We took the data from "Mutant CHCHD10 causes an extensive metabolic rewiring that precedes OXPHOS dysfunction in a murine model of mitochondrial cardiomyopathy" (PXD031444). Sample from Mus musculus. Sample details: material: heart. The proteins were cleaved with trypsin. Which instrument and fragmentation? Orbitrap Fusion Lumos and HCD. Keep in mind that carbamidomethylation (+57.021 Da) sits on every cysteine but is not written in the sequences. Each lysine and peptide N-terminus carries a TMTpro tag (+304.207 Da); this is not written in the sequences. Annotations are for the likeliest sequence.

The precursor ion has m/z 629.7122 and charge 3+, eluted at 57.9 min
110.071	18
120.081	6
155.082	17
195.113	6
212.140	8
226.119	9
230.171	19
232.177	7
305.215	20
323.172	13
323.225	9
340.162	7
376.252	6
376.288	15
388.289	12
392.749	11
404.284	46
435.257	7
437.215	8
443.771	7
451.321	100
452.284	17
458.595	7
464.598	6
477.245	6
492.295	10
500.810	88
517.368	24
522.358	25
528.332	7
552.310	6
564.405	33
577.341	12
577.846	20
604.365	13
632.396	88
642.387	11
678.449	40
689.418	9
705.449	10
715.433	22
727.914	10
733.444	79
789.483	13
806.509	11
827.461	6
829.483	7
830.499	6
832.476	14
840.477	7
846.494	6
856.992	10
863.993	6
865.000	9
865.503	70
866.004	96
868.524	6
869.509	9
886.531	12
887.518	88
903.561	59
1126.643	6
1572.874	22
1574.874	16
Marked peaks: y1 +K (451.32); y2 +L (564.41); y3 +N (678.45); y4 +Q (806.51); y5 +P (903.56); y5(2+) (452.28); y6(2+) +P (500.81); y8(2+) +PG (577.85); b1 +V (404.28); b2 +L (517.37); b3 +D (632.40); b4 +T (733.44); b5 +P (830.50); b6 +G (887.52); y4-NH3 (789.48); y5-NH3 (886.53); y5-NH3(2+) (443.77); y6-NH3(2+) (492.30); b4-H2O (715.43); b6-H2O (869.51); a1 (376.29); a4 (705.45); int PG (155.08); int PP (195.11); int PQ (226.12); int PPQ (323.17); int PQN (340.16); int PPQN (437.22); int PGPPQ (477.25); tag ion (305.22)
Hits:
1) VLDTPGPPQNLK (99%)
Modified residues: only the fixed ones; Chemical formula: C73[13C]14H145N17[15N]4O24; Calculated monoisotopic mass: 1886.1122 Da; Precursor error: +1.3 ppm; Matched intensity: 64%; Bonds covered: 11 of 11; From protein: Titin (Ttn, A2ASS6); Observed mass: 1886.115 Da; Stretches of unproven order: none